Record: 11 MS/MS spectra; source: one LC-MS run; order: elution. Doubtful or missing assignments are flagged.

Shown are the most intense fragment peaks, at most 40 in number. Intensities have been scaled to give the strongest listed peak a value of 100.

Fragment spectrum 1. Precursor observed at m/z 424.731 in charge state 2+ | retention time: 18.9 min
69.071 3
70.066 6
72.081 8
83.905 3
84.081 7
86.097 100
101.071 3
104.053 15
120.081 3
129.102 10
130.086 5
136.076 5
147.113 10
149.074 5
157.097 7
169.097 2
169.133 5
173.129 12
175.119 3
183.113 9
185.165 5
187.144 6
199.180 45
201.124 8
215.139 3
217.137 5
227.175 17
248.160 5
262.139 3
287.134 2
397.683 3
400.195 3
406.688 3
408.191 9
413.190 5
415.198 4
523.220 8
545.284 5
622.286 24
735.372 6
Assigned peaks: 72.081 imm V, 84.081 imm K-NH3, 86.097 imm L/I, 129.102 y1-H2O, 130.086 y1-NH3, 147.113 y1, 199.180 a2, 227.175 b2, 523.220 y4, 622.286 y5, 735.372 y6
Candidates, best first:
#1 ILVEC[+57.0215]SK: 70%

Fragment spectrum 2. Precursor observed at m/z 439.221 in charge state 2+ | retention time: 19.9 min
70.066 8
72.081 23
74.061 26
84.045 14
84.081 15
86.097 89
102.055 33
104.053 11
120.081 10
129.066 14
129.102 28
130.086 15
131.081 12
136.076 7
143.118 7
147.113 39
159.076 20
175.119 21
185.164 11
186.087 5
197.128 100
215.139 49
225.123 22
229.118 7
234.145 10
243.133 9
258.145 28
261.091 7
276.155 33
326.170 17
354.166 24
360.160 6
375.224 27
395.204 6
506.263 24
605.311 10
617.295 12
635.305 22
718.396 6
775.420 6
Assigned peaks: 72.081 imm V, 84.045 imm E-H2O, 84.081 imm K-NH3, 86.097 imm L/I, 102.055 a1, 104.053 imm M, 129.102 y1-H2O, 130.086 y1-NH3, 147.113 y1, 215.139 a2, 225.123 b2-H2O, 229.118 VE internal, 243.133 b2, 258.145 y2-H2O, 261.091 EM internal, 276.155 y2, 354.166 b3-H2O, 360.160 EMV internal, 375.224 y3, 506.263 y4, 617.295 y5-H2O, 635.305 y5
Candidates, best first:
#1 EIEMVEK: 95%
Modified residues: none; Elemental formula: C37H64N8O14S; Intensity explained: 64%

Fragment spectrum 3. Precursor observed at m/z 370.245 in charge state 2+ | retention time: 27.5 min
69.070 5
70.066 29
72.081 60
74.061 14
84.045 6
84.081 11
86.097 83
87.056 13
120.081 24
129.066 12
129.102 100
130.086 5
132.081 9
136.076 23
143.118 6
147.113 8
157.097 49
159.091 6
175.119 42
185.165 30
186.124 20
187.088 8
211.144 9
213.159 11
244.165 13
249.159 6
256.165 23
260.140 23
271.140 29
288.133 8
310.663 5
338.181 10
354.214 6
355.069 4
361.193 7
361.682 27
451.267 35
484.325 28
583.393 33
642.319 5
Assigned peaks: none made
Candidates, best first: unknown

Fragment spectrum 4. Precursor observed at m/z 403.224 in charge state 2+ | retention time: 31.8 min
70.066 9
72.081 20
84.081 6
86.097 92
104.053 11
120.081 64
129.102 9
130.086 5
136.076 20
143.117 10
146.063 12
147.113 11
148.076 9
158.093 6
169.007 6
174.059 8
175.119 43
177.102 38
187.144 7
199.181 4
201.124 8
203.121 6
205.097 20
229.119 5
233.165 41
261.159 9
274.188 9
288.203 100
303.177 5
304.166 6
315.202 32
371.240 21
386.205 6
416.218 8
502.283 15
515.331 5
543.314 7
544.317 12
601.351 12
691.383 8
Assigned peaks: 70.066 imm P, 72.081 imm V, 104.053 imm M, 120.081 imm F, 158.093 y1-NH3, 175.119 y1, 177.102 a2, 205.097 b2, 274.188 y2, 304.166 b3, 371.240 y3, 502.283 y4, 601.351 y5
Candidates, best first:
#1 GFVMPVR: 90%
Modified residues: none; Elemental formula: C37H60N10O8S; Intensity explained: 38%

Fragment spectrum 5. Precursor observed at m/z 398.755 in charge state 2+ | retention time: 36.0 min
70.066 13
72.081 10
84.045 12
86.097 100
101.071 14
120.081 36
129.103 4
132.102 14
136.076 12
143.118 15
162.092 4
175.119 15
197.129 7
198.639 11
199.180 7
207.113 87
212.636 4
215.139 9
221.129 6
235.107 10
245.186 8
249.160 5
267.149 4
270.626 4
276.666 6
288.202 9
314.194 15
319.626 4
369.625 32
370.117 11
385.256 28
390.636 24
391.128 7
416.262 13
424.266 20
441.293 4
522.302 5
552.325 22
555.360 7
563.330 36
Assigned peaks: 70.066 imm P, 72.081 imm V, 86.097 imm L/I, 175.119 y1, 197.129 b2, 288.202 y2, 385.256 y3
Candidates, best first:
#1 VPKSPIR: 25%

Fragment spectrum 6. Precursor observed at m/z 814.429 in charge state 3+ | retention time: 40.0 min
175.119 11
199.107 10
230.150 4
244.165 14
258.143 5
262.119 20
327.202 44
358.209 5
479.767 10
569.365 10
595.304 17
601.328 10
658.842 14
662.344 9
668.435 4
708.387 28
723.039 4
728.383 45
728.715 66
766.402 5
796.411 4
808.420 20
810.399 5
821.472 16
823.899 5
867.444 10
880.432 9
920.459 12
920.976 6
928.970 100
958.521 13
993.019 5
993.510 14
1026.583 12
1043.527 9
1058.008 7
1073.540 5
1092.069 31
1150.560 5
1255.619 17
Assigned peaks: none made
Candidates, best first: unknown

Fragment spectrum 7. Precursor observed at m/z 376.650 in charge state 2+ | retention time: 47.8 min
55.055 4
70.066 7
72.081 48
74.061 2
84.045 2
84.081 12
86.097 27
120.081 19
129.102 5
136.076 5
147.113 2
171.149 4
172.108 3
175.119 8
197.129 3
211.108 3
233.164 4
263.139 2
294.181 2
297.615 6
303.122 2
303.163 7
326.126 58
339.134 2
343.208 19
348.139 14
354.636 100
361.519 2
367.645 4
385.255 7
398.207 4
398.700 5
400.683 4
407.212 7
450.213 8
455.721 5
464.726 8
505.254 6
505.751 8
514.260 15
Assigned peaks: none made
Candidates, best first: no reliable match

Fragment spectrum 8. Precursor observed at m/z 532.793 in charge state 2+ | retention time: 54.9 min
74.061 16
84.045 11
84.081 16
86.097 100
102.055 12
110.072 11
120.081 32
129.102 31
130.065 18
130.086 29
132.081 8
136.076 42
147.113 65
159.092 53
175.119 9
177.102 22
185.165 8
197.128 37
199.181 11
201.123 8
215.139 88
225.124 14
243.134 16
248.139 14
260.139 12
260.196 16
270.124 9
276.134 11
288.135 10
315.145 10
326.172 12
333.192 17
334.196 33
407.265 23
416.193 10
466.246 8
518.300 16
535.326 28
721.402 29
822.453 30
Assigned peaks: 74.061 imm T, 84.045 imm E-H2O, 84.081 imm K-NH3, 86.097 imm L/I, 102.055 a1, 120.081 imm F, 129.102 y1-H2O, 130.086 y1-NH3, 147.113 y1, 159.092 imm W, 215.139 a2, 225.124 b2-H2O, 243.134 b2, 248.139 QF-CO internal, 260.139 TW-CO internal, 260.196 y2, 270.124 TW-H2O internal, 276.134 QF internal, 288.135 TW internal, 315.145 WQ internal, 326.172 b3-H2O, 407.265 y3, 416.193 TWQ internal, 518.300 y4-NH3, 535.326 y4, 721.402 y5, 822.453 y6
Candidates, best first:
#1 ELTWQFIK: 98%
Modified residues: none; Elemental formula: C52H77N11O13; Intensity explained: 75%

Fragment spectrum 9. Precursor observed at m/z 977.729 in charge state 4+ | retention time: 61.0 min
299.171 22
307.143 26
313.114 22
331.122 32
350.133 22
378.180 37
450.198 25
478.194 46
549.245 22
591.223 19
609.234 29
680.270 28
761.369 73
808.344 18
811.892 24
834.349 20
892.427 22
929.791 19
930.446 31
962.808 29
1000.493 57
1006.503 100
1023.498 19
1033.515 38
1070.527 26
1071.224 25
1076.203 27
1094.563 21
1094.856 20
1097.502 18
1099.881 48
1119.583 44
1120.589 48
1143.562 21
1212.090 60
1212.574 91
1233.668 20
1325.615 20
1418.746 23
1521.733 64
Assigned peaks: none made
Candidates, best first: unidentified

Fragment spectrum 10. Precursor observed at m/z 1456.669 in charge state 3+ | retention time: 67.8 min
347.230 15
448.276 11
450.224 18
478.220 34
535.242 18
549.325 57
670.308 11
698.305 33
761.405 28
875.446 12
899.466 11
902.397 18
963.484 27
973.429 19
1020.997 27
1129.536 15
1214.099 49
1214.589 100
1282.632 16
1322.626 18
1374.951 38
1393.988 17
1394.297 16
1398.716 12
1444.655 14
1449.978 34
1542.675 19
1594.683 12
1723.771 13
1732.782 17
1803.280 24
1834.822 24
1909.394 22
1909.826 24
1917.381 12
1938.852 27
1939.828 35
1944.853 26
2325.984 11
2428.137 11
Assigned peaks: none made
Candidates, best first: no peptide assigned

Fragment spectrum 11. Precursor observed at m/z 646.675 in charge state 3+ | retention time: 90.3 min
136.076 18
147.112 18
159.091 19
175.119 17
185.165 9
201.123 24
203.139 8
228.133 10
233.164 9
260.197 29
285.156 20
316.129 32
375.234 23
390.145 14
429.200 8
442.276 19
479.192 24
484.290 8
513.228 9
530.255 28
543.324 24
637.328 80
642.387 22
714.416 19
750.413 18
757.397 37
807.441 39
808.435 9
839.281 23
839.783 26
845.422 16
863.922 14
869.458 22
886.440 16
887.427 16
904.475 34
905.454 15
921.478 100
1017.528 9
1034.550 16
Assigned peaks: 175.119 y1, 201.123 SI internal, 228.133 NI internal, 285.156 ING internal, 375.234 y3, 513.228 b5-NH3, 530.255 b5, 637.328 y5, 750.413 y6, 807.441 y7, 886.440 b8-H2O, 887.427 b8-NH3, 921.478 y8, 1017.528 b9, 1034.550 y9
Candidates, best first:
#1 QSSNILNFINGIFDSIR: 99%
Modified residues: none; Elemental formula: C86H136N24O27; Intensity explained: 47%

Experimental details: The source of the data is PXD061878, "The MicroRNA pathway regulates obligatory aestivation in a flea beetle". Sample source (organism): Psylliodes chrysocephalus. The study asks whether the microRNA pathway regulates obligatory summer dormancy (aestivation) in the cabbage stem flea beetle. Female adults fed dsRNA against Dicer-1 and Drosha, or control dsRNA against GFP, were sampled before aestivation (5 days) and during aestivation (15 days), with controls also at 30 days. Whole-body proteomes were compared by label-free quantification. Sample conditions: material: whole body, adult females (pool of 4). The enzyme used for digestion was trypsin. Note that the data were acquired on Q Exactive with HCD fragmentation.